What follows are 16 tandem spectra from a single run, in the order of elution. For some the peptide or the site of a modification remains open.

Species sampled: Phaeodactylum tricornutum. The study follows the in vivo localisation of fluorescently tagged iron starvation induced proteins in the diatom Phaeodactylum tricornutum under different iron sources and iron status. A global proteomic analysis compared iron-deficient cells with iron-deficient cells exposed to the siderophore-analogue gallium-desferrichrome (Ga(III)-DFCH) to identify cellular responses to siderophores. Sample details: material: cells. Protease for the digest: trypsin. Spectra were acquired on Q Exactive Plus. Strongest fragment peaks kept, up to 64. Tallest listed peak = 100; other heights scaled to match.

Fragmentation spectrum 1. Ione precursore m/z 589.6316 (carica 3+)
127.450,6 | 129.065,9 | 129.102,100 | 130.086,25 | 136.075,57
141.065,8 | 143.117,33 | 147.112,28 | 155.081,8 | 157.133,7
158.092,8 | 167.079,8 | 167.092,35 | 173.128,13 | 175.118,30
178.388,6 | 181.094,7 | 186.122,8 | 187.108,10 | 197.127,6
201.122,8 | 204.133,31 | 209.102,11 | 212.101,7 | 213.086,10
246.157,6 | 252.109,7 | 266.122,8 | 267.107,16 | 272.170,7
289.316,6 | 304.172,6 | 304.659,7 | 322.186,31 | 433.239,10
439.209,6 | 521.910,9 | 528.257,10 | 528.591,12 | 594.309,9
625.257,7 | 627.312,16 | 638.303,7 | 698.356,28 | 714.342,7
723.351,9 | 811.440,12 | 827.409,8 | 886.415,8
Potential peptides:
* IAHEEGATFIAH[+57.0215]GATGK - fair, 75%
Observed mass: 1765.873 Da
Matched peaks: y1-H2O+ 129.102; y1-NH3+ 130.086; y1+ 147.112; a2+ 157.133; y2-H2O+ 186.122; y2-NH3+ 187.108; y2+ 204.133; b3-H2O+ 304.172; b3+ 322.186; y5+ 433.239; y15+++ 528.257; y15+++ isotope 528.591; y12++ 594.309; y6+ 627.312; y7+ 698.356; y14-H2O++ 714.342; y14++ 723.351; y8+ 811.440

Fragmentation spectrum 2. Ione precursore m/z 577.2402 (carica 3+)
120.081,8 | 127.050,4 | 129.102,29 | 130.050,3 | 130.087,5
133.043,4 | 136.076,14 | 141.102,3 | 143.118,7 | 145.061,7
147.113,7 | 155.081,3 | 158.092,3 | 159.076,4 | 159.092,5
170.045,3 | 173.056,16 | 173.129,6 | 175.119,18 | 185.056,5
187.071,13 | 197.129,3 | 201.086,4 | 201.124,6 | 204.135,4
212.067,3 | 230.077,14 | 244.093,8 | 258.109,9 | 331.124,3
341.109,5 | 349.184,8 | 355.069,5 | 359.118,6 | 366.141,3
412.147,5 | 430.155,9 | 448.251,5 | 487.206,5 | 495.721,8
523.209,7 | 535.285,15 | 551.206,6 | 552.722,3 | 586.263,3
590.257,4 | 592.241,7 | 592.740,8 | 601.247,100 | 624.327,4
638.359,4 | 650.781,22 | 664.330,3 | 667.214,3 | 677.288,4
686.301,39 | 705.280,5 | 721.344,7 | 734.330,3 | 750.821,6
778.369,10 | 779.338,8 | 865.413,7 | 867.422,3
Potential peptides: none found
Observed mass: 1728.699 Da

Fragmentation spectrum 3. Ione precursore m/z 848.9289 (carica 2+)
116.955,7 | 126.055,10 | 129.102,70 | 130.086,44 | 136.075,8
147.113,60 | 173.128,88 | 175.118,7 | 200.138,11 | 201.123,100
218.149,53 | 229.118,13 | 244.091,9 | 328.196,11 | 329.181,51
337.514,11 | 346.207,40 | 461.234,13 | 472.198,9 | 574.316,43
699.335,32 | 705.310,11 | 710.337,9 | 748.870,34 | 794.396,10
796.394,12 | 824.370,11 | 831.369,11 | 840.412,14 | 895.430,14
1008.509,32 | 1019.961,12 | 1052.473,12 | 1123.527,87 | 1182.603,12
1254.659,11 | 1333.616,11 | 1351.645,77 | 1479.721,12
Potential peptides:
* TVVTDH[+57.0215]NAIDLDQAK - tentative, 50%
* TVVTD[+57.0215]HNAIDLDQAK - speculative, 25%
The site of the modification is ambiguous.
Observed mass: 1695.843 Da
Matched peaks for the first candidate: y1-H2O+ 129.102; y1-NH3+ 130.086; y1+ 147.113; a2+ 173.128; y2-H2O+ 200.138; b2+ 201.123; y2+ 218.149; int(ID) 229.118; int(DQ) 244.091; y3-H2O+ 328.196; y3-NH3+ 329.181; y3+ 346.207; y4+ 461.234; y5+ 574.316; y12++ 699.335; b6+ 710.337; y13++ 748.870; precursor-NH3++ 840.412; b8+ 895.430; b9+ 1008.509; b10+ 1123.527; b12-H2O+ 1333.616; b12+ 1351.645; b13+ 1479.721

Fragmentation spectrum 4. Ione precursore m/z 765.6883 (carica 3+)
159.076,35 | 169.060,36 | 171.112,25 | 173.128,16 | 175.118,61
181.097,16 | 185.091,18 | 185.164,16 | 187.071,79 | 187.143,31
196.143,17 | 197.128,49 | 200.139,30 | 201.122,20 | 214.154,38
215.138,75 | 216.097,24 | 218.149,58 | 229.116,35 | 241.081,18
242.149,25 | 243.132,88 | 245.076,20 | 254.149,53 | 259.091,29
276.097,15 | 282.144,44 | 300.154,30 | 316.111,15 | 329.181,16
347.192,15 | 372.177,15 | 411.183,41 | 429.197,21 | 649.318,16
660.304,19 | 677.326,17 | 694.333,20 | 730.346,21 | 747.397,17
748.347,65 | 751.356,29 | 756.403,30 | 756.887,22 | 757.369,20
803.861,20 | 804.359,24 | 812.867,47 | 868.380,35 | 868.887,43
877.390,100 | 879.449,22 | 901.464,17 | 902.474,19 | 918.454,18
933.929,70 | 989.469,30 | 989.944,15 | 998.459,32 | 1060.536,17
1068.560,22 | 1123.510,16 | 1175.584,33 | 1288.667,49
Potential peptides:
* EGLEIEEDEDEKKAFE[+57.0215]EAK - tentative, 50%
* EGLEIEEDEDEKK[+57.0215]AFEEAK - speculative, 10%
The site of the modification is ambiguous.
Observed mass: 2294.043 Da
Matched peaks for the first candidate: a2+ 159.076; b2-H2O+ 169.060; int(GL) 171.112; b2+ 187.071; y2-H2O+ 200.139; y2-NH3+ 201.122; int(LE-CO) 215.138; y2+ 218.149; int(EE-H2O) 241.081; int(LE) 243.132; int(ED) 245.076; int(EE) 259.091; b3-H2O+ 282.144; b3+ 300.154; int(E[+57.0215]E) 316.111; y3-H2O+ 329.181; y3+ 347.192; int(EIE) 372.177; b4-H2O+ 411.183; b4+ 429.197; y12++ 748.347; y6+ 751.356; y13-H2O++ 803.861; y13-NH3++ 804.359; y13++ 812.867; y14-H2O++ 868.380; y14-H2O++ isotope 868.887; y14++ 877.390; y7+ 879.449; y15++ 933.929; y16-NH3++ 989.944; y16++ 998.459

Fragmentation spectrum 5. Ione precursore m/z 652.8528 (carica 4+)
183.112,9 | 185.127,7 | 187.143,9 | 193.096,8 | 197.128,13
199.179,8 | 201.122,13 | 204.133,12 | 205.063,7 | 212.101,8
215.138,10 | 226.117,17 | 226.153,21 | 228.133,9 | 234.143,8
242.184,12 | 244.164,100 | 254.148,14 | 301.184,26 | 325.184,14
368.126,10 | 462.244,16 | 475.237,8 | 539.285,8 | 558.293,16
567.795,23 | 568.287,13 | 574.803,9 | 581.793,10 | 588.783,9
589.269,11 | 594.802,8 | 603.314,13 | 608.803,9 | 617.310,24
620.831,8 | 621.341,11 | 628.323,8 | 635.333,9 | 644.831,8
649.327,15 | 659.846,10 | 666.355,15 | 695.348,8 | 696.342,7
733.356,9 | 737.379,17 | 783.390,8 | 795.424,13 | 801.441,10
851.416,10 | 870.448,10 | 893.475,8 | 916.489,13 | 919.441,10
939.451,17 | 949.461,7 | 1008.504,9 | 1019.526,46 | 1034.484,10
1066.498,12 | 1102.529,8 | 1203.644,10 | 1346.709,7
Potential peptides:
* RIESYKD[+57.0215]GGVAIPQVHPVVFDPK - speculative, 35%
Observed mass: 2607.382 Da
Matched peaks: y2-H2O+ 226.153; int(GVA) 228.133; y2+ 244.164; int(PQV) 325.184; int(PQVH) 462.244; b7++ 475.237; int(PVVFD) 558.293; y10-NH3++ 574.803; b10++ 581.793; b16+++ 603.314; b11-NH3++ 608.803; b11++ 617.310; b5+ 649.327; y20+++ 737.379; y7+ 801.441; y17++ 916.489; b7+ 949.461; b12+ 1346.709

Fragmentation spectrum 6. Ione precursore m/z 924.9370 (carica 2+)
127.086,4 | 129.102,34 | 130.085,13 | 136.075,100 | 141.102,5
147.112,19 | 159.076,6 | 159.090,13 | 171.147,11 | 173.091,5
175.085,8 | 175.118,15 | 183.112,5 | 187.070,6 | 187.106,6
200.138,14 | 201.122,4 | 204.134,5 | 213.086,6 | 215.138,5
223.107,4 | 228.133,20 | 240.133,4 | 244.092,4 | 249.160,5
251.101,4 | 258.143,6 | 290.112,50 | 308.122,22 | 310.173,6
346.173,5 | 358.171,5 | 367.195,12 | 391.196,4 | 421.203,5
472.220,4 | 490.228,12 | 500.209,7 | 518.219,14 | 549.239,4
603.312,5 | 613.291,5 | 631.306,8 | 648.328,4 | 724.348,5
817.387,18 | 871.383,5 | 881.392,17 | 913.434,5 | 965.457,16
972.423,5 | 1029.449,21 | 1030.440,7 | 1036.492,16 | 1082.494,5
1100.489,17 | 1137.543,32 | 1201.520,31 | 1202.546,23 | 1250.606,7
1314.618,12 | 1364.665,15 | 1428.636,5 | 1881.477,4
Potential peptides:
* GSYLNITAGTM[+15.9949]E[+57.0215]EVYK - speculative, 35%
* GSYLNITAGTM[+15.9949]EE[+57.0215]VYK - speculative, 35%
The site of the modification is ambiguous.
Observed mass: 1847.859 Da
Matched peaks for the first candidate: y1-H2O+ 129.102; y1-NH3+ 130.085; immonium Y 136.075; y1+ 147.112; int(GT) 159.076; int(TA) 173.091; int(LN-CO) 200.138; int(IT) 215.138; int(SY-CO) 223.107; int(LN) 228.133; int(SY) 251.101; b3-H2O+ 290.112; b3+ 308.122; y2+ 310.173; int(YLN) 391.196; b4+ 421.203; b5-NH3+ 518.219; b6-NH3+ 631.306; b6+ 648.328; y5+ 724.348; y6+ 871.383; y8-CH4SO+ 965.457; y7+ 972.423; y8+ 1029.449; y9-CH4SO+ 1036.492; y9-H2O+ 1082.494; y9+ 1100.489; y10+ 1201.520; y11+ 1314.618; y12-CH4SO+ 1364.665; y12+ 1428.636

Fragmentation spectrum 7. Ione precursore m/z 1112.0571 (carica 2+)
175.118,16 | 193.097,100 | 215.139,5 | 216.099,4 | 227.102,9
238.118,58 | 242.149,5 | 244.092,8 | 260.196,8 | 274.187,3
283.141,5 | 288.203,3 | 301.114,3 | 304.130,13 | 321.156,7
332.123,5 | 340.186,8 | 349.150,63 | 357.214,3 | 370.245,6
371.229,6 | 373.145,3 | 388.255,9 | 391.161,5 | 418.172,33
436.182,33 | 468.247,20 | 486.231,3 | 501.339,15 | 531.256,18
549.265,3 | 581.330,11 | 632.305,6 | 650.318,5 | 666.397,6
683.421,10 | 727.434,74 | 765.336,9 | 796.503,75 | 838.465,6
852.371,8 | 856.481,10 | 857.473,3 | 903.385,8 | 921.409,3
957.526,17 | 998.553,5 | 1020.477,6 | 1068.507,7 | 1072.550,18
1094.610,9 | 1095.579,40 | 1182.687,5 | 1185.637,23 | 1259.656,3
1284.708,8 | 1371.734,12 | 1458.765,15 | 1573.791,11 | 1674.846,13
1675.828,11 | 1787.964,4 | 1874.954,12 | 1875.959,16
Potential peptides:
* [+57.0215]-YQSLTDSSVLDTEPELQIK - fair, 65%
Observed mass: 2222.100 Da
Matched peaks: a1+ 193.097; int(LT) 215.139; int(QS) 216.099; int(EP) 227.102; int(LQ) 242.149; y2+ 260.196; a2+ 321.156; b2-NH3+ 332.123; int(PEL) 340.186; b2+ 349.150; y3-H2O+ 370.245; y3-NH3+ 371.229; y3+ 388.255; b3-H2O+ 418.172; b3+ 436.182; int(PELQ) 468.247; y4+ 501.339; b4-H2O+ 531.256; b4+ 549.265; int(PELQI) 581.330; b5-H2O+ 632.305; b5+ 650.318; y6+ 727.434; b6+ 765.336; y7-H2O+ 838.465; b7+ 852.371; y7+ 856.481; y8+ 957.526; y9+ 1072.550; y10+ 1185.637; y11+ 1284.708; y12+ 1371.734; y13+ 1458.765; y14+ 1573.791; y15+ 1674.846; y17+ 1874.954; y17+ isotope 1875.959

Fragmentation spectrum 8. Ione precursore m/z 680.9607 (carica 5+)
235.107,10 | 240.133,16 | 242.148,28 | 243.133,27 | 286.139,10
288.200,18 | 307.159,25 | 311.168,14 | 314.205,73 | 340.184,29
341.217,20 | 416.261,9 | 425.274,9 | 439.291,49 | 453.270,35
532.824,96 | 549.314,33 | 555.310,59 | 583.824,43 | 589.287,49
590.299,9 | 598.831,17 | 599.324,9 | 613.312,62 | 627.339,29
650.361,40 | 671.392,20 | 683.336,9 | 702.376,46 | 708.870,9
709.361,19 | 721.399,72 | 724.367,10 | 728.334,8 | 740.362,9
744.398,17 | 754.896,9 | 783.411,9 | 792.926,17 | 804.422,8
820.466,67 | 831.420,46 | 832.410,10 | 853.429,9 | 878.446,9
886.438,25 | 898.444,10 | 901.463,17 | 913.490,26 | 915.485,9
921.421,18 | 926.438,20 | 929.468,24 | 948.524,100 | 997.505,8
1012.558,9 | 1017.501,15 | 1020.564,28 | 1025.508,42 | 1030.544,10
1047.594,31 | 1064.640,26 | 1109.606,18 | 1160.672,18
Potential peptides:
* [+57.0215]-VVLEKFDIELAHGGYELAYSPVNQHIFVR - speculative, 20%
* VVLEKFDIELAH[+57.0215]GGYELAYSPVNQHIFVR - speculative, 5%
The site of the modification is ambiguous.
Observed mass: 3399.767 Da
Matched peaks for the first candidate: y9++ 555.310; y10++ 598.831; y5+ 671.392; b13++ 754.896; b14++ 783.411; y7+ 913.490; b16++ 929.468; y8+ 1012.558; y9+ 1109.606

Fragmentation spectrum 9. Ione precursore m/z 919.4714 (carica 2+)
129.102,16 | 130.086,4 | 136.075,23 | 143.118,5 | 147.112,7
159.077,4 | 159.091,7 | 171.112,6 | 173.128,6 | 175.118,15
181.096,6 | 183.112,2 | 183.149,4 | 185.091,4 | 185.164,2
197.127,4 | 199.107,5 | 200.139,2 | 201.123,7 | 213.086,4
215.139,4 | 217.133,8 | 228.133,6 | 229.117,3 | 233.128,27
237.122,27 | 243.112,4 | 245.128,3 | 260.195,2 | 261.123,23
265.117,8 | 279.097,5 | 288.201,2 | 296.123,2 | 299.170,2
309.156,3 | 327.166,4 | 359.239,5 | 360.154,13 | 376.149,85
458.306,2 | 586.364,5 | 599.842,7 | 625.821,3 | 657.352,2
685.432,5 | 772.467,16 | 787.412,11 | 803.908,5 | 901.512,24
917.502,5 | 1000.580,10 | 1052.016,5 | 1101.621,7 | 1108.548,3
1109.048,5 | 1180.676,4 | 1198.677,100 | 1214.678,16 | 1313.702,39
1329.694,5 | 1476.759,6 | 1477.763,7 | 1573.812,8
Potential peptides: no reliable match
Observed mass: 1836.928 Da

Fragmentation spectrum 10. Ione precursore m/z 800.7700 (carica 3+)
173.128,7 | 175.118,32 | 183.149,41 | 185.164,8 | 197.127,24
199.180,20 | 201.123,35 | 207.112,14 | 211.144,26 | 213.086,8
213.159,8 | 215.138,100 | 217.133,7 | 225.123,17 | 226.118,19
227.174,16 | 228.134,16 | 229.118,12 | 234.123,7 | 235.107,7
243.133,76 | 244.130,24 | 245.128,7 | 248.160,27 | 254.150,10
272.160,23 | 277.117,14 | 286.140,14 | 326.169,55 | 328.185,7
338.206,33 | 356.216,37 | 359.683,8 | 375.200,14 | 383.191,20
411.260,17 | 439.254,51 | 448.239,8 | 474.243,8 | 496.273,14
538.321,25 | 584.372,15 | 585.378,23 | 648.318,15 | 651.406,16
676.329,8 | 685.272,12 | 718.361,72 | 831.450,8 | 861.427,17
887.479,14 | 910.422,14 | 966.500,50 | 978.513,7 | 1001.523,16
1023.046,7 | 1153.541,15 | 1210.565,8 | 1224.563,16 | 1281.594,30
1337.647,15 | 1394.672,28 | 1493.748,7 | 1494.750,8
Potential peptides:
* EILLPIDIVIAD[+57.0215]KFDAEAETK - tentative, 45%
* EILLPIDIVIADK[+57.0215]FDAEAETK - speculative, 15%
* EILLPID[+57.0215]IVIADKFDAEAETK - speculative, 5%
The site of the modification is ambiguous.
Observed mass: 2399.288 Da
Matched peaks for the first candidate: a2+ 215.138; b2-H2O+ 225.123; b2+ 243.133; y2+ 248.160; int(PID) 326.169; int(DIV) 328.185; b3-H2O+ 338.206; b3+ 356.216; int(LPID) 439.254; y4+ 448.239; int(PIDIV) 538.321; y6+ 648.318; int(PIDIVI) 651.406; y15++ 861.427; y8+ 910.422; y17++ 966.500; y18++ 1023.046; y10+ 1210.565; y11+ 1281.594; y12+ 1394.672; y13+ 1493.748; y13+ isotope 1494.750

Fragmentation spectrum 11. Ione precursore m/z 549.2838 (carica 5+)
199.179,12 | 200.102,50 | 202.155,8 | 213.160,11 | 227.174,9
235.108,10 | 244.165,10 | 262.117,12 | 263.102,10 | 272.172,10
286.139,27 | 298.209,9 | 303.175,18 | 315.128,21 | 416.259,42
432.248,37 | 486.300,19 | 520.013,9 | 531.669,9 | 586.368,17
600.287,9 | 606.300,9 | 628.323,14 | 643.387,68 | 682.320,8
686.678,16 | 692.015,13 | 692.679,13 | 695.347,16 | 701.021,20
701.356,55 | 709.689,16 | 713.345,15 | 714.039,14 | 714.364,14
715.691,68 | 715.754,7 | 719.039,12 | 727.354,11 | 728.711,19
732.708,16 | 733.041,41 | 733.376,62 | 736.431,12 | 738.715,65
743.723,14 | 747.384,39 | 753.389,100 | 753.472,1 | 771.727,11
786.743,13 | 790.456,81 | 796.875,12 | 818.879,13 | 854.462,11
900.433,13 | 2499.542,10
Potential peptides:
* AQDAVLATRPFSETLQSVFGGLIQR with a calcium ion in place of two protons (+37.947 Da) (unlocalised) - tentative, 40%
Observed mass: 2741.383 Da
Matched peaks: b2+ 200.102; int(FGG) 262.117; int(DAV) 286.139; y2+ 303.175; b3+ 315.128; y3+ 416.259; y5+ 586.368; y6+ 643.387; y18+++ 692.015; y19+++ 715.691; y20+++ 753.389; y7+ 790.456; y16-NH3++ 900.433

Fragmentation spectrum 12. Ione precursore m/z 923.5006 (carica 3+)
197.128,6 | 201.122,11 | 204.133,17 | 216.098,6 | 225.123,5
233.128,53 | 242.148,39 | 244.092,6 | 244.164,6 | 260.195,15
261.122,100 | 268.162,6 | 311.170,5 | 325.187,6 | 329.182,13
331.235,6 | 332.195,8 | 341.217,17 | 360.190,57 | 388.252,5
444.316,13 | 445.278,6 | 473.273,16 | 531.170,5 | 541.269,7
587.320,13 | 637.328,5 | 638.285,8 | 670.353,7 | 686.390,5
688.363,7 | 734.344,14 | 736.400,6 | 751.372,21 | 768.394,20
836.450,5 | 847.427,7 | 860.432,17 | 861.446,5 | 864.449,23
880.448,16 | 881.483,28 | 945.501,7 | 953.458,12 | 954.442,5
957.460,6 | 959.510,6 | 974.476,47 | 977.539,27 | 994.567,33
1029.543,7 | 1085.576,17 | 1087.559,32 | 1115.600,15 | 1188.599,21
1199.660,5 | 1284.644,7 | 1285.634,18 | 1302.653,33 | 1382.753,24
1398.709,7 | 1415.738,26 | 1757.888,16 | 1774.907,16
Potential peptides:
* LQVNNQALIPYVLNTLND[+57.0215]EDLALK - speculative, 25%
* LQVNNQALIPYVLNTLNDED[+57.0215]LALK - speculative, 25%
* LQVNNQALIPYVLNTLNDE[+57.0215]DLALK - speculative, 25%
The site of the modification is ambiguous.
Observed mass: 2767.480 Da
Matched peaks for the first candidate: int(NT) 216.098; b2-NH3+ 225.123; int(PY-CO) 233.128; b2+ 242.148; y2+ 260.195; int(PY) 261.122; int(LNT-H2O) 311.170; int(LNT) 329.182; y3+ 331.235; b3+ 341.217; int(PYV) 360.190; y4+ 444.316; int(IPYV) 473.273; int(PYVLN) 587.320; int(PYVLNT) 688.363; b7-NH3+ 751.372; b7+ 768.394; y7+ 860.432; b8-NH3+ 864.449; b8+ 881.483; y8-NH3+ 957.460; y8+ 974.476; b9-NH3+ 977.539; b9+ 994.567; y9+ 1087.559; y10+ 1188.599; y11-H2O+ 1284.644; y11-NH3+ 1285.634; y11+ 1302.653; y12-NH3+ 1398.709; y12+ 1415.738; y15-NH3+ 1757.888; y15+ 1774.907

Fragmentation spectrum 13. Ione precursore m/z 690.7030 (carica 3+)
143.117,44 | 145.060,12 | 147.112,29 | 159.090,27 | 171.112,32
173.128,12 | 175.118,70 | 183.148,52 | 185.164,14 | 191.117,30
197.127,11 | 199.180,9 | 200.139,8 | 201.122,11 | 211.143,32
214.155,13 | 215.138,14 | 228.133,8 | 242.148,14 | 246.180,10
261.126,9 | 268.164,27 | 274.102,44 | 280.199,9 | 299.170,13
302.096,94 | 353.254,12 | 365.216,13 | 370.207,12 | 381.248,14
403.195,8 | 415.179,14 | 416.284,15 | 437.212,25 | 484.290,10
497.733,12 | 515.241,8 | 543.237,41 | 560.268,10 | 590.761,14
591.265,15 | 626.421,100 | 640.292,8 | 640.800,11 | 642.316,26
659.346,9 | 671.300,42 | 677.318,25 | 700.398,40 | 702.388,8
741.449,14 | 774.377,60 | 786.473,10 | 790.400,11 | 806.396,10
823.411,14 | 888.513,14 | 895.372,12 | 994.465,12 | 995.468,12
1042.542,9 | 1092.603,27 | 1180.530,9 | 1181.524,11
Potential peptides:
* [+57.0215]-DELGAQPPLGFFDPLGLVK - tentative, 55%
* DE[+57.0215]LGAQPPLGFFDPLGLVK - speculative, 10%
* D[+57.0215]ELGAQPPLGFFDPLGLVK - speculative, 10%
The site of the modification is ambiguous.
Observed mass: 2069.087 Da
Matched peaks for the first candidate: a1+ 145.060; y1+ 147.112; int(LGA) 242.148; y2+ 246.180; int(PLG) 268.164; a2+ 274.102; b2+ 302.096; int(PPLG) 365.216; int(LGAQ) 370.207; int(PLGL) 381.248; b3+ 415.179; y4+ 416.284; a5+ 515.241; b5+ 543.237; y6+ 626.421; b6+ 671.300; y13++ 700.398; y7+ 741.449; y8+ 888.513; y10+ 1092.603

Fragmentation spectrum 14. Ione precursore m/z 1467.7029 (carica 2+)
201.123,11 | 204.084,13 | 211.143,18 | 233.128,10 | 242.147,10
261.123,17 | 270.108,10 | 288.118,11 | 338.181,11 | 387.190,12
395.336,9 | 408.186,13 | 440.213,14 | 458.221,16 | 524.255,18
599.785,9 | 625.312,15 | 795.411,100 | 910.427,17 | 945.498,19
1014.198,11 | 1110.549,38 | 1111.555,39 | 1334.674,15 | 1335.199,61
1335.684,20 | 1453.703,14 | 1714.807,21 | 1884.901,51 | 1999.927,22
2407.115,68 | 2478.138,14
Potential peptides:
* ADTVAAPYFNGIFNN[+0.9840]EVSIDGLTWYR - fair, 80%
* ADTVAAPYFNGIFN[+0.9840]NEVSIDGLTWYR - speculative, 5%
The site of the modification is ambiguous.
Species: Phaeodactylum tricornutum | Observed mass: 2933.391 Da
Matched peaks for the first candidate: int(TV) 201.123; int(PY-CO) 233.128; int(VAA) 242.147; int(PY) 261.123; b3-H2O+ 270.108; b3+ 288.118; y2+ 338.181; b4+ 387.190; b5-H2O+ 440.213; b5+ 458.221; y3+ 524.255; y4+ 625.312; y6+ 795.411; y7+ 910.427; y9+ 1110.549; y9+ isotope 1111.555; y12+ 1453.703; y14+ 1714.807; y16+ 1884.901

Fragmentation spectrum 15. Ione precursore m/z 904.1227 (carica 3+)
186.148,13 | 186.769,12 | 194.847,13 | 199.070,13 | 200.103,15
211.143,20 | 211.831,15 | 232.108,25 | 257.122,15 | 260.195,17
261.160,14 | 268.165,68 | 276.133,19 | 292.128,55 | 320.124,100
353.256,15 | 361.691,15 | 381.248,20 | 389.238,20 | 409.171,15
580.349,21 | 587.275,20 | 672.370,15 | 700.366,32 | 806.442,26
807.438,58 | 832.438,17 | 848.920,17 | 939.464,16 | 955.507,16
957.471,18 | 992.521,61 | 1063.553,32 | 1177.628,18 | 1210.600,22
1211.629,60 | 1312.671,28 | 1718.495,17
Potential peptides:
* [+57.0215]-FDPLGLAQVGSEQTFAWFQAAELK - speculative, 35%
Observed mass: 2709.346 Da
Matched peaks: y2+ 260.195; int(PLG) 268.165; a2+ 292.128; b2+ 320.124; int(PLGL) 381.248; y3+ 389.238; b5+ 587.275; a6+ 672.370; b6+ 700.366; y7+ 806.442; y8+ 992.521; y9+ 1063.553

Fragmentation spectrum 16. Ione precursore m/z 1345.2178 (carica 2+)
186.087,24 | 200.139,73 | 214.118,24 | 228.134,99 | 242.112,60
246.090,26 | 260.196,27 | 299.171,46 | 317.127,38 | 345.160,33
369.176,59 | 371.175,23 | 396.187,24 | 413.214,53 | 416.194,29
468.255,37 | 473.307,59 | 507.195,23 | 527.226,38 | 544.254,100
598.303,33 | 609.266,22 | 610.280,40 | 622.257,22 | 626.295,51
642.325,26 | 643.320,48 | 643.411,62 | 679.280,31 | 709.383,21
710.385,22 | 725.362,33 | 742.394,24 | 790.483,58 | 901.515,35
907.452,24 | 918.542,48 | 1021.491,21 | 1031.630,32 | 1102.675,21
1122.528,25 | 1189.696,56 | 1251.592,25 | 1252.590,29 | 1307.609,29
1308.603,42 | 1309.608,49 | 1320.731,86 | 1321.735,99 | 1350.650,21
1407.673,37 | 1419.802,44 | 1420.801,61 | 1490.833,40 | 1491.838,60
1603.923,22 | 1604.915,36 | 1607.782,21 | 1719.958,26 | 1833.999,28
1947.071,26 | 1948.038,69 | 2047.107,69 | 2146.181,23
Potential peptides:
* NIANMVVNNDLAVMSAIQFGINVLK as its M+1 isotope - fair, 70%
* NIANMVVNN[+0.9840]DLAVMSAIQFGINVLK - speculative, 20%
* NIANMVVN[+0.9840]NDLAVMSAIQFGINVLK - speculative, 5%
The extra dalton could be deamidation or an isotope peak.
Observed mass: 2688.421 Da (M+1 peak)
Matched peaks for the first candidate: int(AN) 186.087; a2+ 200.139; int(VN) 214.118; b2+ 228.134; int(NM) 246.090; y2+ 260.196; b3+ 299.171; int(ANM) 317.127; int(NMV) 345.160; b4-NH3+ 396.187; b4+ 413.214; int(ANMV) 416.194; y4+ 473.307; b5-NH3+ 527.226; b5+ 544.254; b6-NH3+ 626.295; b6+ 643.320; y6+ 643.411; b7-NH3+ 725.362; b7+ 742.394; y7+ 790.483; y8-NH3+ 901.515; y8+ 918.542; y9+ 1031.630; y10+ 1102.675; y11+ 1189.696; b12-NH3+ 1252.590; y12+ 1320.731; y12+ isotope 1321.735; y13+ 1419.802; y13+ isotope 1420.801; y14+ 1490.833; y14+ isotope 1491.838; y15+ 1603.923; y15+ isotope 1604.915